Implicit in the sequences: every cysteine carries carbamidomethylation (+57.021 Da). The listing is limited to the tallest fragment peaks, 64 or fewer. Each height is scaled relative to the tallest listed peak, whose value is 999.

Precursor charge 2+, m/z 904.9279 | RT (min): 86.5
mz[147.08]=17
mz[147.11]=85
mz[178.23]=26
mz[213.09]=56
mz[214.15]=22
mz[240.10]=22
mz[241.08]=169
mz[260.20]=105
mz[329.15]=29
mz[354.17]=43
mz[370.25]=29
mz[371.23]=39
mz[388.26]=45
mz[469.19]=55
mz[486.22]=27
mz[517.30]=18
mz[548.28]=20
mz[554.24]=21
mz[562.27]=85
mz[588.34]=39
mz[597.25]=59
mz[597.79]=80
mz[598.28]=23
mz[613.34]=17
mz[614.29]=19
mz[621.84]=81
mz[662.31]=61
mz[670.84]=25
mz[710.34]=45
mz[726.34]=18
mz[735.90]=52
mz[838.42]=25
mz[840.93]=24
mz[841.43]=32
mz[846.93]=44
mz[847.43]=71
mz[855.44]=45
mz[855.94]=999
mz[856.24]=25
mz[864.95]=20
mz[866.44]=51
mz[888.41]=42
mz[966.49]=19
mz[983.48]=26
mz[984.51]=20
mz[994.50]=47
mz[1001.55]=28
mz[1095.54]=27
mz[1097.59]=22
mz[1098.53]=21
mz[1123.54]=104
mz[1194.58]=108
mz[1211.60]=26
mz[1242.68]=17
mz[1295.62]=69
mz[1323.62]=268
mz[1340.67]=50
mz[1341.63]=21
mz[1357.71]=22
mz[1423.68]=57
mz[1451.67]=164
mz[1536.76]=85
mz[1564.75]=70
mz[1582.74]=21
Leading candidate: [Acetyl]-S[Phospho]ELDQLRQEAEQLK - 99%
Formula: C72H122N21O31P; Theoretical neutral mass: 1807.8353 Da; Precursor error: +3.3 ppm; Backbone bonds with an ion: 9 of 13; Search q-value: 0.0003; Protein: Guanine nucleotide-binding protein G(I)/G(S)/G(T) subunit beta-1 (Gnb1, P62874); Location: 2-15; Organism: Mus musculus; Residues whose order the peaks leave open: S1-E2, Q5-L6, R7-E9
Assigned peaks:
  147.11 y1+
  260.20 y2+
  388.26 y3+
  517.30 y4+
  588.34 y5+
  1001.55 y8+
  1242.68 y10+
  621.84 y10++
  1357.71 y11+
  735.90 y12++
  370.25 y3-H2O+
  371.23 y3-NH3+
  984.51 y8-NH3+
  1097.59 y9-NH3+
  613.34 y10-NH3++
  1340.67 y11-NH3+
  670.84 y11-NH3++
  241.08 b2-H3PO4+
  354.17 b3-H3PO4+
  469.19 b4-H3PO4+
  597.25 b5-H3PO4+
  710.34 b6-H3PO4+
  866.44 b7-H3PO4+
  994.50 b8-H3PO4+
  1123.54 b9-H3PO4+
  562.27 b9-H3PO4++
  1194.58 b10-H3PO4+
  597.79 b10-H3PO4++
  1323.62 b11-H3PO4+
  662.31 b11-H3PO4++
  1451.67 b12-H3PO4+
  726.34 b12-H3PO4++
  1564.75 b13-H3PO4+
  855.94 p-H3PO4++
  329.15 internal-QEA
  486.22 internal-ELDQ

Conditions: The sample originates from Mus musculus. Sample details: strain: C57; material: sensorimotor cortex homogenate; treatment: alpha-synuclein preformed fibrils; time: 3 months post-injection; extract: phosphopeptide enrichment (PolyMAC). Proteins were digested with trypsin. Recorded with HCD fragmentation (instrument: Orbitrap Fusion Lumos).